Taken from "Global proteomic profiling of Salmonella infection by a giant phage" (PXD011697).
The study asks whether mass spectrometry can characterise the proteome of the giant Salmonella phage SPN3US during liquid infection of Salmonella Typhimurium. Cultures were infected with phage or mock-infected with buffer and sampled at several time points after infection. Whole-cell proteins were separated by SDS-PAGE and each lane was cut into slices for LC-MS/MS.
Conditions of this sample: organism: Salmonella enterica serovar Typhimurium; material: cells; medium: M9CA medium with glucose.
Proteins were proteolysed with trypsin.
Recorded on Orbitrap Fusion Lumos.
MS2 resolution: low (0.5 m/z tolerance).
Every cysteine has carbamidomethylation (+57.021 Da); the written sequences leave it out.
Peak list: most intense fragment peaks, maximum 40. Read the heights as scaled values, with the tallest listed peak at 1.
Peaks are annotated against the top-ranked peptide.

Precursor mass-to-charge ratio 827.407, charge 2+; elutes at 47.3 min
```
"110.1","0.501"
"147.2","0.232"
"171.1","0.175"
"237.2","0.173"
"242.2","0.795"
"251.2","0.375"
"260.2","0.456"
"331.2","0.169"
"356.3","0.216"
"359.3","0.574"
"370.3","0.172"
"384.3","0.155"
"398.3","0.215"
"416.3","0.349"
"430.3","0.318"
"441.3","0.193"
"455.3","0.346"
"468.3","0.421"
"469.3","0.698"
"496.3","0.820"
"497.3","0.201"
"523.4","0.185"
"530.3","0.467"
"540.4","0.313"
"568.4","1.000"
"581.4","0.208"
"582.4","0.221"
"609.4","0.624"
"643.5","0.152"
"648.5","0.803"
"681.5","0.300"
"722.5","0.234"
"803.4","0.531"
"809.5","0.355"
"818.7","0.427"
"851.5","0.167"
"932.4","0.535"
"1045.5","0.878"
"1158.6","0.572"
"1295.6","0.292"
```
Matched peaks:
- y1, 147.2
- y4, 416.3
- y5, 530.3
- y8, 803.4
- y9, 932.4
- y10, 1045.5
- y10^2, 523.4
- y11, 1158.6
- b3, 260.2
- b5, 496.3
- b6, 609.4
- b7, 722.5
- b8, 851.5
- y4-18, 398.3
- b2-18, 171.1
- b3-18, 242.2
- a4, 331.2
- a5, 468.3
- a6, 581.4
- y3 or b4, 359.3
- y12^2 or b13^2, 648.5
- y12 or b13, 1295.6
- parent-18^2, 818.7
- imm. H, 110.1
- b5 13C, 497.3
Rank 1: STAVHLLEGTDNGPDK
Probability: 99%
Modified residues: none; Elemental formula: C69H112N20O27; Calculated mass: 1652.8006 Da; Matched intensity: 68%; Backbone bonds with an ion: 8 of 15